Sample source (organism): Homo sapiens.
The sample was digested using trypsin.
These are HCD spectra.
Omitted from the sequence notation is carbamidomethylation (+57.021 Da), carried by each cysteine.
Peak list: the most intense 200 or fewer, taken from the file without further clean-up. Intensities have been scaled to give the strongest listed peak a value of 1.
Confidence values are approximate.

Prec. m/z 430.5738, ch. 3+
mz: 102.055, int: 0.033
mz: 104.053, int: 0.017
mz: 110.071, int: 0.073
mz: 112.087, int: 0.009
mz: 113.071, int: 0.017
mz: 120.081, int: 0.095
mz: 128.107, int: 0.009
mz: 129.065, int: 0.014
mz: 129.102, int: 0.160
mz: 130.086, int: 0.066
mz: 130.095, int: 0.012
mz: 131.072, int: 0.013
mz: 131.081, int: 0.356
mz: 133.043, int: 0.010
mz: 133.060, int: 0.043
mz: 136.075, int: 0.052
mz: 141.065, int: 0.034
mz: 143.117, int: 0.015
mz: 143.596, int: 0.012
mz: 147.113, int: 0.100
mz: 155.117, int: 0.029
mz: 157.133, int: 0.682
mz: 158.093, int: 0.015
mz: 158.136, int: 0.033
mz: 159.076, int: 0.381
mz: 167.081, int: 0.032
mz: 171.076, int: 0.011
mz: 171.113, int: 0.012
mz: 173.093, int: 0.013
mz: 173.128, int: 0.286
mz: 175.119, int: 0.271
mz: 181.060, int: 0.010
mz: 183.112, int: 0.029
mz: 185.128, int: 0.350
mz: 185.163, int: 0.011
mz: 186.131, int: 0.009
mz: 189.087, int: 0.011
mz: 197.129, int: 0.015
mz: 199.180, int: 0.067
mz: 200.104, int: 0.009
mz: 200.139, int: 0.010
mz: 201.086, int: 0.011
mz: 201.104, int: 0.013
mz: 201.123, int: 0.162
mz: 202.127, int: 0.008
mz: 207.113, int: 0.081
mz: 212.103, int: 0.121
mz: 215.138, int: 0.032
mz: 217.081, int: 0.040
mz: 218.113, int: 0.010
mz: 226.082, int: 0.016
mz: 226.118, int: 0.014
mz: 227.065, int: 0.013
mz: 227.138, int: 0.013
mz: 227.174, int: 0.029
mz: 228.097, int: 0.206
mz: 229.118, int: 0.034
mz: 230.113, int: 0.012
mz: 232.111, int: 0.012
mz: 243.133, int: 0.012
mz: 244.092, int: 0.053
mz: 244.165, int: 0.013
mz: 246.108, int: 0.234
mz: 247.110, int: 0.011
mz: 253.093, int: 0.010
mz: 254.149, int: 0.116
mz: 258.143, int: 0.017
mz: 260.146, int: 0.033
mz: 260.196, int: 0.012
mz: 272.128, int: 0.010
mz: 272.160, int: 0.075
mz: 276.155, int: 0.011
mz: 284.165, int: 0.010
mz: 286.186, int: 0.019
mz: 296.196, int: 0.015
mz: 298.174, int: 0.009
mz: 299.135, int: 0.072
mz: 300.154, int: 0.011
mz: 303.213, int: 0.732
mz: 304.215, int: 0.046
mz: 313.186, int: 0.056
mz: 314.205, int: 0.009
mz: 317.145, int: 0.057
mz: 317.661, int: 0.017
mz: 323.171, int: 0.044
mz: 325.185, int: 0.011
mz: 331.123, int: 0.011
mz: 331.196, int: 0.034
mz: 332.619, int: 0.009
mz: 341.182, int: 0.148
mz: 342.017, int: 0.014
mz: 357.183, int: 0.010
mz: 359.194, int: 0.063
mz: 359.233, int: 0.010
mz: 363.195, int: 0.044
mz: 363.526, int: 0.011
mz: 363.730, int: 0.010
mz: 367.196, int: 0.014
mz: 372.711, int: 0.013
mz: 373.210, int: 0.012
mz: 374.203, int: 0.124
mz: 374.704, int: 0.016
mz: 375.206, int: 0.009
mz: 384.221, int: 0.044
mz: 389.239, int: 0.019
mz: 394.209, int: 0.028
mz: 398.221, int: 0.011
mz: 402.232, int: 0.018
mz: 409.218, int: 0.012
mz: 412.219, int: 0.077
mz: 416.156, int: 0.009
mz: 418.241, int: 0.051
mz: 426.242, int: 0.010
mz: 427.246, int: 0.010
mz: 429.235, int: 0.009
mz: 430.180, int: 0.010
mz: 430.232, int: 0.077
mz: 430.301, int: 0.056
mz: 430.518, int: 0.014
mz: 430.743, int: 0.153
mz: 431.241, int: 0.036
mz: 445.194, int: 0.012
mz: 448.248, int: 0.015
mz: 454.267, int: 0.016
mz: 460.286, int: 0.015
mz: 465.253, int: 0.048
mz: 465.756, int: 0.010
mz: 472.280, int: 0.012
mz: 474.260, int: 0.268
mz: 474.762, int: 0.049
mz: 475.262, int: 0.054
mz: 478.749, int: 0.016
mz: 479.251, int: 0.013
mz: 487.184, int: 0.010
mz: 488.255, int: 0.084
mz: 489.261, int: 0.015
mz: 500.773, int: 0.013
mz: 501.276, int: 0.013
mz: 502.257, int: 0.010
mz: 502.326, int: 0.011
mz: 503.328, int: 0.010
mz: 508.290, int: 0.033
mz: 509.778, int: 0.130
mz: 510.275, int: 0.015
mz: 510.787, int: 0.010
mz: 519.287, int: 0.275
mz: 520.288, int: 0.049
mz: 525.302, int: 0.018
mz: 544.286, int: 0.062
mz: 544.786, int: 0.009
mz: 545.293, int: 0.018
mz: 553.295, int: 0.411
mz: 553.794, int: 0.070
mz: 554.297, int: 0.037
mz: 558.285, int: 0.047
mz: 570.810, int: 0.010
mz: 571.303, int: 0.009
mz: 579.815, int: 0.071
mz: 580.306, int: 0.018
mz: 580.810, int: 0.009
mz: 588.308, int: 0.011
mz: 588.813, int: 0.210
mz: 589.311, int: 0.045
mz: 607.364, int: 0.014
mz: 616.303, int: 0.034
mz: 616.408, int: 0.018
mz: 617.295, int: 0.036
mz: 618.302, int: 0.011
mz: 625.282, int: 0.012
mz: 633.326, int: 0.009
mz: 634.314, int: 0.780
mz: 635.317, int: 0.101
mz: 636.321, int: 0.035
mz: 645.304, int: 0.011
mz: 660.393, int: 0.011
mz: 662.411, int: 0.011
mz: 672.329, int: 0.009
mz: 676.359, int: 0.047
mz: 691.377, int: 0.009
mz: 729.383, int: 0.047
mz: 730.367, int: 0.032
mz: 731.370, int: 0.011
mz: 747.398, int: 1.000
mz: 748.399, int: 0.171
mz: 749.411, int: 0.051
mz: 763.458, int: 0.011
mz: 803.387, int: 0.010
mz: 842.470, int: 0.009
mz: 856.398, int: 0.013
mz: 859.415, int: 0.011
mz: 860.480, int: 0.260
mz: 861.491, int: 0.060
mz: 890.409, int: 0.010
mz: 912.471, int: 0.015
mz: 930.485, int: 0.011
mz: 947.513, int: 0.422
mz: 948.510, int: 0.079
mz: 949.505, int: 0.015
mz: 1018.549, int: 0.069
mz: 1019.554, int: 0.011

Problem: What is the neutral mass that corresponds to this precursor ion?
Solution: Using (m/z − 1.00728) × 3, the mass is 1288.700 Da.

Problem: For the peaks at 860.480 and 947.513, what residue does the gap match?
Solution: The gap comes to 87.033. The residue that fits is serine (S), residue mass 87.032.

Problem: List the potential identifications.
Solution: LASASLLDTDKR
P(correct): 0.99

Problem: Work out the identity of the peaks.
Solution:
112.09	imm R-NH3
131.08	int AS-CO
141.07	int AS-H2O
143.60	y2-NH3++
157.13	a2
158.09	y1-NH3
158.14	a2 M+1
159.08	int AS
173.13	int SL-CO
175.12	y1
183.11	int SL-H2O
185.13	b2
186.13	b2 M+1
189.09	int DT-CO
199.18	int LL-CO
201.12	int SL
202.13	int SL M+1
212.10	int ASA-H2O
217.08	int DT
227.17	int LL
228.10	int SAS-H2O
229.12	int LD
230.11	int ASA
244.17	a3
246.11	int SAS
247.11	int SAS M+1
254.15	b3-H2O
260.15	y4++
272.16	b3
286.19	y2-NH3
296.20	int SLL-H2O
303.21	y2
304.22	y2 M+1
314.21	int SLL
317.15	int ASAS
317.66	y5++
325.19	b4-H2O
359.19	int SASL
374.20	y6++
374.70	y6++ M+1
375.21	y6++ M+2
412.22	b5-H2O
418.24	y3
429.24	int SLLD
445.19	int LDTD
465.25	y8-H2O++
465.76	y8-H2O++ M+1
474.26	y8++
474.76	y8++ M+1
475.26	y8++ M+2
500.77	y9-H2O++
501.28	y4-H2O
502.26	y4-NH3
509.78	y9++
510.28	y9++ M+1
519.29	y4
520.29	y4 M+1
525.30	b6-H2O
544.29	y10-H2O++
544.79	y10-H2O++ M+1
553.30	y10++
553.79	y10++ M+1
554.30	y10++ M+2
580.31	y11-NH3++
580.81	y11-NH3++ M+1
588.81	y11++
589.31	y11++ M+1
616.30	y5-H2O
634.31	y5
635.32	y5 M+1
636.32	y5 M+2
729.38	y6-H2O
730.37	y6-NH3
731.37	y6-NH3 M+1
747.40	y6
748.40	y6 M+1
842.47	y7-H2O
860.48	y7
861.49	y7 M+1
930.49	y8-NH3
947.51	y8
948.51	y8 M+1
1018.55	y9
1019.55	y9 M+1

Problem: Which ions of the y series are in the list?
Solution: y1, y2, y3, y4, y5, y6, y7, y8, y9, y10 and y11.

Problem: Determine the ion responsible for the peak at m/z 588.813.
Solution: The peak at m/z 588.813 is assigned to y11++, which represents the last 11 residues (ASASLLDTDKR), charge 2+.

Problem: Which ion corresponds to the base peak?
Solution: The peak at m/z 747.398 is y6: the last 6 residues (LDTDKR), charge 1+.